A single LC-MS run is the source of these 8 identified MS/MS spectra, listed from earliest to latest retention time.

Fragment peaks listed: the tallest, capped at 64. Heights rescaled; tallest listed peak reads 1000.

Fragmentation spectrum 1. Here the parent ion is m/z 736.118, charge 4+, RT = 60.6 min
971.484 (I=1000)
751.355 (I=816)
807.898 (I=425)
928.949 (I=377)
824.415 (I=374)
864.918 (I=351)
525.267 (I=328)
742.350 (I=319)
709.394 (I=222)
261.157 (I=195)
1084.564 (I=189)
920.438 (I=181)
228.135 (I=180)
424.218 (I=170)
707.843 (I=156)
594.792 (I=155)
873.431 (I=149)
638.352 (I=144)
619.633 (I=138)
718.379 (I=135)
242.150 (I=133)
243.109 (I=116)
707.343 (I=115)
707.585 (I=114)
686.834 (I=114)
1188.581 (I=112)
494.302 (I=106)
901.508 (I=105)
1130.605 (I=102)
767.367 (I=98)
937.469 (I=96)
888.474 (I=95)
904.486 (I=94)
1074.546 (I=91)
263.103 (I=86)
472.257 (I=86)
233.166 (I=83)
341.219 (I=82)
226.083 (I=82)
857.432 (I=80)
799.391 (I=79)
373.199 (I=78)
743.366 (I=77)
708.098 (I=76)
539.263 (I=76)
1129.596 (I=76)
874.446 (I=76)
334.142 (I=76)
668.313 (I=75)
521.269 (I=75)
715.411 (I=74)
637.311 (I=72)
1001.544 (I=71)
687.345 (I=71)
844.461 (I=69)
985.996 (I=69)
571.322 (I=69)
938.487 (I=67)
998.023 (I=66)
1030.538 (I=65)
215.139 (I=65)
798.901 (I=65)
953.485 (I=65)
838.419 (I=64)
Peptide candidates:
* NSHSIEVAVHNPSEINQIFDAITYNK isolated at M+1, 0.99
Marked peaks: {"971.484": "y8", "751.355": "b14^2", "807.898": "b15^2", "928.949": "b17^2", "824.415": "y7", "864.918": "b16^2", "525.267": "y4", "742.350": "b14-18^2", "709.394": "y6", "261.157": "y2", "1084.564": "y9", "920.438": "b9-17", "228.135": "internal IN", "424.218": "y3", "594.792": "b11^2", "638.352": "y5", "619.633": "b17^3", "242.150": "internal QI", "243.109": "internal NQ", "686.834": "b13^2", "1188.581": "b11", "767.367": "b7", "937.469": "b9", "1074.546": "b10", "263.103": "internal FD", "799.391": "b15-17^2", "539.263": "b5", "334.142": "internal FDA", "215.139": "internal IT", "798.901": "b15-18^2", "953.485": "y8-18", "838.419": "b8"}

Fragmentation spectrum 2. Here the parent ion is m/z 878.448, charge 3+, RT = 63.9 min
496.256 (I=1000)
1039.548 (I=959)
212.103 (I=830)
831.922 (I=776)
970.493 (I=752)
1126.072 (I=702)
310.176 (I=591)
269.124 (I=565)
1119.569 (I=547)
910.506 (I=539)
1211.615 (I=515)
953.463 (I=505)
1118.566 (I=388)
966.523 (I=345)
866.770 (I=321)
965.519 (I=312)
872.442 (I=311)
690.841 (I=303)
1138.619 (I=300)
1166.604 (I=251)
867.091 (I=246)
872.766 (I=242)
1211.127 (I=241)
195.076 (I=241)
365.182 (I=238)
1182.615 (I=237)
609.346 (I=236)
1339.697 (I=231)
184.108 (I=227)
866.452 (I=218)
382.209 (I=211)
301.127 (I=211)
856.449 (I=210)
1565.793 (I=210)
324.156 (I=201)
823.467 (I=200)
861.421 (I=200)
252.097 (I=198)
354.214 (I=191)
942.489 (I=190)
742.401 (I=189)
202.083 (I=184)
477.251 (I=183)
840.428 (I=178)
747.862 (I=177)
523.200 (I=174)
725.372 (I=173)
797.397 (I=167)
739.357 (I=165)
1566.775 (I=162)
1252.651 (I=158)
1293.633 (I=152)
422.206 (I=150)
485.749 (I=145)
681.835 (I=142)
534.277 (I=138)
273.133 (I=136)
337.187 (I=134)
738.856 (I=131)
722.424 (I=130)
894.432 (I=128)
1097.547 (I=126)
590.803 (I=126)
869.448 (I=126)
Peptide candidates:
* NPGLGFRPMPPESNVESTLIWYK isolated at M+1, 0.99
Marked peaks: {"496.256": "y3", "1039.548": "y8", "212.103": "b2", "831.922": "y14^2", "970.493": "b9", "1126.072": "y19^2", "310.176": "y2", "269.124": "b3", "910.506": "y7", "953.463": "b9-17", "872.442": "precursor-17^3", "690.841": "b13^2", "1138.619": "y9", "1211.127": "y21^2", "195.076": "b2-17", "365.182": "b4-17", "1182.615": "y20^2", "609.346": "y4", "1339.697": "y11", "184.108": "a2", "382.209": "b4", "1565.793": "y13", "324.156": "internal PPE", "823.467": "y6", "252.097": "b3-17", "354.214": "a4", "742.401": "b7", "202.083": "internal SN", "747.862": "b14^2", "725.372": "b7-17", "797.397": "b15^2", "739.357": "b14-17^2", "1252.651": "y10", "1293.633": "b12", "422.206": "b5-17", "485.749": "b9^2", "681.835": "b13-18^2", "534.277": "b10^2", "738.856": "b14-18^2", "722.424": "y5", "1097.547": "y18^2"}

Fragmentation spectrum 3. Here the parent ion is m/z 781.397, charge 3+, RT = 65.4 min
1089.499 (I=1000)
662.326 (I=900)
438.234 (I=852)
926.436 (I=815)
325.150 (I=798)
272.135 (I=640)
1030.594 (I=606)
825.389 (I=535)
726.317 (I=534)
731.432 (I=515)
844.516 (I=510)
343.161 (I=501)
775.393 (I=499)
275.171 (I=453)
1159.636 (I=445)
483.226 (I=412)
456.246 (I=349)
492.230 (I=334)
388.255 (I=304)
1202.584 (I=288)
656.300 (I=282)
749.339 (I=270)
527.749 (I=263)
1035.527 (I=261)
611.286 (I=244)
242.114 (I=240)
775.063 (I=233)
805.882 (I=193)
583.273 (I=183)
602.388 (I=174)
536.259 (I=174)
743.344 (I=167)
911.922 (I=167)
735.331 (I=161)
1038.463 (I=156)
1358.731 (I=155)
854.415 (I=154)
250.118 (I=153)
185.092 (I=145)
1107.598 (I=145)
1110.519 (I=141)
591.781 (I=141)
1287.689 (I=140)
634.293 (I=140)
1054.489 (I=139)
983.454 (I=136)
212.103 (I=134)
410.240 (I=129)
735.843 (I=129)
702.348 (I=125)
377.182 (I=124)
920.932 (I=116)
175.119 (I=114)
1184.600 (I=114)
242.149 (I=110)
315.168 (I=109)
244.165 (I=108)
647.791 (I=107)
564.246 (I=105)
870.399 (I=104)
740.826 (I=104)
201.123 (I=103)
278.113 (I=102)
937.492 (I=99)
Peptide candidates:
* RDPNQDKEAQEWIETILGAK isolated at M+1, 0.99
Marked peaks: {"272.135": "b2", "1030.594": "y9", "726.317": "b6", "731.432": "y7", "844.516": "y8", "775.393": "precursor-17^3", "275.171": "y3", "1159.636": "y10", "483.226": "b4", "492.230": "b8^2", "388.255": "y4", "656.300": "b11^2", "749.339": "b12^2", "527.749": "b9^2", "1035.527": "y18^2", "611.286": "b5", "775.063": "precursor-18^3", "805.882": "b13^2", "602.388": "y6", "911.922": "b15-18^2", "1358.731": "y12", "854.415": "b7", "591.781": "b10^2", "1287.689": "y11", "1054.489": "b9", "983.454": "b8", "212.103": "internal PN", "920.932": "b15^2", "242.149": "internal LGA", "647.791": "b11-17^2", "870.399": "b14^2", "740.826": "b12-17^2", "201.123": "y2-17"}

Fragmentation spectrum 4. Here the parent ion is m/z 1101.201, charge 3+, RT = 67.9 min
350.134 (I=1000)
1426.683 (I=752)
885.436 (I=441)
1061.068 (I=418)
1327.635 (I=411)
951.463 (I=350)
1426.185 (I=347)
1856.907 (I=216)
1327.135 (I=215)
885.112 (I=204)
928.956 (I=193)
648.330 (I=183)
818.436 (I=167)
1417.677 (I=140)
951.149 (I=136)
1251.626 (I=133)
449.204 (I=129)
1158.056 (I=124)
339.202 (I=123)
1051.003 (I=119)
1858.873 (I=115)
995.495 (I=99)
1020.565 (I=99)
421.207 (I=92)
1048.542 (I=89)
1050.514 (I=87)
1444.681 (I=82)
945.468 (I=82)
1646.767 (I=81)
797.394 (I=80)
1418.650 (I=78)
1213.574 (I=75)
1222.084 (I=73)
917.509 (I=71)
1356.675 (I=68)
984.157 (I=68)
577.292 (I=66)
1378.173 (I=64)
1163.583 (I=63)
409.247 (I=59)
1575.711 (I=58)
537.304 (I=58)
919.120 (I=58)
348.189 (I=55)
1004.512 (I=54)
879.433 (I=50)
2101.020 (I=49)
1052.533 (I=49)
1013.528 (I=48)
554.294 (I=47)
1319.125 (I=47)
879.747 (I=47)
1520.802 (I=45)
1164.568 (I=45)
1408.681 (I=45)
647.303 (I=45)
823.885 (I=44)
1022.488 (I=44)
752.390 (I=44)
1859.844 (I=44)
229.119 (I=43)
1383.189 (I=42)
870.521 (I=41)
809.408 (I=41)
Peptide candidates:
* GYEVPTPIQSQGWPIAMSGHDMVGIAQTGSGK isolated at M+2, 0.95
Marked peaks: {"350.134": "b3", "1426.683": "b13-17", "1327.635": "y26^2 iso1", "1426.185": "b27^2", "1856.907": "y19", "1327.135": "y26^2", "928.956": "y19^2", "648.330": "y7", "818.436": "y9", "1417.677": "b27-17^2", "449.204": "b4", "1158.056": "y23^2", "339.202": "internal PIQ", "421.207": "a4", "1048.542": "y11", "1050.514": "y21^2", "1444.681": "y15", "1646.767": "y17", "1213.574": "y24-17^2", "1222.084": "y24^2", "917.509": "y10", "984.157": "y29^3", "577.292": "y6", "1163.583": "y12", "409.247": "internal PTPI", "1575.711": "y16", "537.304": "internal PTPIQ", "348.189": "y4", "554.294": "internal PIQSQ", "647.303": "b6", "823.885": "y17^2", "229.119": "internal EV"}

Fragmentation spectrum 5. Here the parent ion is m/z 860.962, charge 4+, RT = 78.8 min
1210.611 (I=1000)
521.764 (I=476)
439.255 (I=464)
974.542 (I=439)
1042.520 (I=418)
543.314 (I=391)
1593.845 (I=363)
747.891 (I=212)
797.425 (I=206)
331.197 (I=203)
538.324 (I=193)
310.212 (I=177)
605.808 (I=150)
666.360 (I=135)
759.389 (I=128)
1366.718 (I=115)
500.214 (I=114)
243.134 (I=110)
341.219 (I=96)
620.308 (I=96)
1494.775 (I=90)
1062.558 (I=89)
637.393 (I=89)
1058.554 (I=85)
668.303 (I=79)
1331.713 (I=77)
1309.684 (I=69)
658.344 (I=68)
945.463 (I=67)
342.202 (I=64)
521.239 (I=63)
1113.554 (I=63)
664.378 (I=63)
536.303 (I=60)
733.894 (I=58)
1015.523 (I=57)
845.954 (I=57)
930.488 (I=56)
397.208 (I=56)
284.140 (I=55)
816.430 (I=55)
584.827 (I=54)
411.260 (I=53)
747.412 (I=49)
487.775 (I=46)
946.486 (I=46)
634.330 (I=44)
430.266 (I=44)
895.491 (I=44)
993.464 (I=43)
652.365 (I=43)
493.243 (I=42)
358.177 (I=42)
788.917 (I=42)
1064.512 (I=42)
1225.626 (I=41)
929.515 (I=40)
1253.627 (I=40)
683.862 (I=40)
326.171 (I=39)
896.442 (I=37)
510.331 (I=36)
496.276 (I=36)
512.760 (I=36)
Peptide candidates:
* NIIVSHPVNPPYYVPVIEVVPAPWTDPEVAK isolated at M+1, 0.99
Marked peaks: {"1210.611": "y11", "521.764": "y9^2", "439.255": "internal PVIE", "974.542": "b9", "1042.520": "y9", "543.314": "y5", "1593.845": "b14", "747.891": "b13^2", "797.425": "b14^2", "538.324": "internal PVIEV", "310.212": "internal PVI", "605.808": "y11^2", "666.360": "b12^2", "759.389": "y7", "500.214": "internal PWTD", "243.134": "internal IE", "341.219": "b3", "620.308": "internal PPYYV", "1494.775": "b13", "637.393": "internal PVIEVV", "668.303": "internal PAPWTD", "1331.713": "b12", "1309.684": "y12", "658.344": "y6", "945.463": "y8", "342.202": "internal VIE", "521.239": "internal PPYY", "1113.554": "y10", "664.378": "b6", "536.303": "b10^2", "845.954": "b15^2", "397.208": "internal PEVA", "284.140": "internal PW", "584.827": "b11^2", "487.775": "b9^2", "895.491": "b16^2", "358.177": "internal PPY", "788.917": "b14-17^2", "326.171": "internal PEV", "512.760": "y9-18^2"}

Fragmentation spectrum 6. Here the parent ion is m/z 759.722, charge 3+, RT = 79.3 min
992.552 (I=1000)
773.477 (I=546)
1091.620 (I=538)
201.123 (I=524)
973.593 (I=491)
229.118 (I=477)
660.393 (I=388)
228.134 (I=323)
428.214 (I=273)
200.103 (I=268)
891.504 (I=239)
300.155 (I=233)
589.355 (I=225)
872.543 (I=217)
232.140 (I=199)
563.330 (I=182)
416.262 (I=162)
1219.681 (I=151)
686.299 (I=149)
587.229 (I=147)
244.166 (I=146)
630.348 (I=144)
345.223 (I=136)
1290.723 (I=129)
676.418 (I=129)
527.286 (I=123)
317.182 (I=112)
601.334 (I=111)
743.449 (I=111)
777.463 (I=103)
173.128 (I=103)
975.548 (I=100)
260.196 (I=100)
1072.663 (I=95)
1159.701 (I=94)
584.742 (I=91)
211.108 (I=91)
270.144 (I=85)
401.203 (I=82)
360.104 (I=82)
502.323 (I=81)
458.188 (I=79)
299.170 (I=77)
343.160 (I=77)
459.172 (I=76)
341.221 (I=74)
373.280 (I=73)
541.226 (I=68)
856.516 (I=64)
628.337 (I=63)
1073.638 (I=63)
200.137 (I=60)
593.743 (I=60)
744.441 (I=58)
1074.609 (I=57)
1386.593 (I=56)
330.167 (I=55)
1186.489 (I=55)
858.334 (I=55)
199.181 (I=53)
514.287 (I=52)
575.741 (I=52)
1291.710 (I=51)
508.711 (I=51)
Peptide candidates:
* VQDDEVGDGTTSVTVLASELLK isolated at M+1, 0.99
Marked peaks: {"773.477": "y7", "973.593": "y9", "660.393": "y6", "228.134": "b2", "589.355": "y5", "872.543": "y8", "686.299": "b6", "587.229": "b5", "260.196": "y2", "1072.663": "y10", "1159.701": "y11", "211.108": "b2-17", "401.203": "internal LASE", "360.104": "internal DDE", "502.323": "y4", "458.188": "b4", "343.160": "b3", "459.172": "internal DDEV", "373.280": "y3", "200.137": "a2", "1386.593": "b14-18", "330.167": "internal SEL", "1186.489": "b12-18"}

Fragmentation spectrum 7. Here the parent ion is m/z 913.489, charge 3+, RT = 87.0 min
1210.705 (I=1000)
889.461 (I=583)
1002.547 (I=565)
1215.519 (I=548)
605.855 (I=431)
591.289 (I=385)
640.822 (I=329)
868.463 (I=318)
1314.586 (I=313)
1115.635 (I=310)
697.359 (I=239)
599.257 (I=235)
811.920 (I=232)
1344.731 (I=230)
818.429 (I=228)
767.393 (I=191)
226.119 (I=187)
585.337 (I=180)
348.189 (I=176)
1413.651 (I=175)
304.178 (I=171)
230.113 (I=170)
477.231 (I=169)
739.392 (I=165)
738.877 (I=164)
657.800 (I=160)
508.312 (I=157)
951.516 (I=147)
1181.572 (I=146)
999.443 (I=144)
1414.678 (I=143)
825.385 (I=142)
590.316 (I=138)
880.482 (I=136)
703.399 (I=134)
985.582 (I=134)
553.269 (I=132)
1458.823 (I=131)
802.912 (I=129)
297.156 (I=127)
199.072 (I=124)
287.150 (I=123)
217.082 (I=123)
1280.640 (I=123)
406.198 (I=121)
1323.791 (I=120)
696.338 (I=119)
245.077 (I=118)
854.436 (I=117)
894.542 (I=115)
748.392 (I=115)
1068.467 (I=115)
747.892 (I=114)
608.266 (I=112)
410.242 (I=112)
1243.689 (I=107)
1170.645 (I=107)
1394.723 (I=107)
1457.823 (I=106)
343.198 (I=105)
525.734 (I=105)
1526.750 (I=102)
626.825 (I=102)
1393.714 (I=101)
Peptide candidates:
* FRPGPPSDQAQVLTQLIADIIENSK isolated at M+1, 0.99
Marked peaks: {"889.461": "y8", "1002.547": "y9", "591.289": "b11^2", "640.822": "b12^2", "868.463": "b16^2", "1115.635": "y10", "697.359": "b13^2", "811.920": "b15^2", "1344.731": "y12", "818.429": "y7", "348.189": "y3", "304.178": "b2", "230.113": "y4-18^2", "477.231": "y4", "739.392": "b7", "738.877": "b14-18^2", "951.516": "b18-18^2", "1181.572": "b11", "590.316": "y5", "703.399": "y6", "1458.823": "y13 iso1", "802.912": "b15-18^2", "287.150": "b2-17", "1280.640": "b12", "748.392": "b14^2 iso1", "747.892": "b14^2", "1243.689": "y11", "1394.723": "b13 iso1", "1457.823": "y13", "343.198": "y6-18^2", "1393.714": "b13"}

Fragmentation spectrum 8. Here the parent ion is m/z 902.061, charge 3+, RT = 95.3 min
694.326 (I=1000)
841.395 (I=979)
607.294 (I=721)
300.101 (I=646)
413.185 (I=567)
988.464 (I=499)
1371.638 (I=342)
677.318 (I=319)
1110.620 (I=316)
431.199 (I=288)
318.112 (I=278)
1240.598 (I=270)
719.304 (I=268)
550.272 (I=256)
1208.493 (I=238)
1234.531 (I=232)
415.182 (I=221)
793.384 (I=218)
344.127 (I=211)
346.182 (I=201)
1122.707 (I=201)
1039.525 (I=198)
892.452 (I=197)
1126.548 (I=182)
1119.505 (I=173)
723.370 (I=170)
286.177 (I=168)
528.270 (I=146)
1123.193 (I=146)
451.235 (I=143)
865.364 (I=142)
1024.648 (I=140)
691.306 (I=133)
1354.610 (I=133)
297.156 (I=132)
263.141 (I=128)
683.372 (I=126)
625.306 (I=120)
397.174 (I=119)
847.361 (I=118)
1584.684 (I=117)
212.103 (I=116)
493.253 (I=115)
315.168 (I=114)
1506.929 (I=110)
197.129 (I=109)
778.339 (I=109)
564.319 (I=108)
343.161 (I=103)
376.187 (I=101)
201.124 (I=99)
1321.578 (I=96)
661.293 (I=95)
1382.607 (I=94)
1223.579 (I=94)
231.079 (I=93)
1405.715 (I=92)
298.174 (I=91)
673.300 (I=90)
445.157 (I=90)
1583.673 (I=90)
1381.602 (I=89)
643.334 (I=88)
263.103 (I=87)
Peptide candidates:
* EGGVSGGFSSPMDLFDMFFSGGFGGGR isolated at M+2, 0.99
Marked peaks: {"694.326": "y8", "841.395": "y9", "607.294": "y7", "988.464": "y10", "719.304": "internal PMDLFD", "550.272": "y6", "1208.493": "b13", "1234.531": "y12", "344.127": "internal PMD", "346.182": "y4", "1119.505": "y11", "865.364": "b10", "691.306": "b8", "847.361": "b10-18", "1584.684": "b16 iso1", "493.253": "y5", "315.168": "a4", "778.339": "b9", "343.161": "b4", "376.187": "internal DLF", "1321.578": "b14", "1382.607": "y13 iso1", "673.300": "b8-18", "1583.673": "b16", "1381.602": "y13"}

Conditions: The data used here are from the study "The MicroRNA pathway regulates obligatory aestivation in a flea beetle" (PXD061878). The sample is from Psylliodes chrysocephalus. Conditions of this sample: material: whole body, adult females (pool of 4). Proteolysis: trypsin. Fragmentation: HCD; instrument: Q Exactive.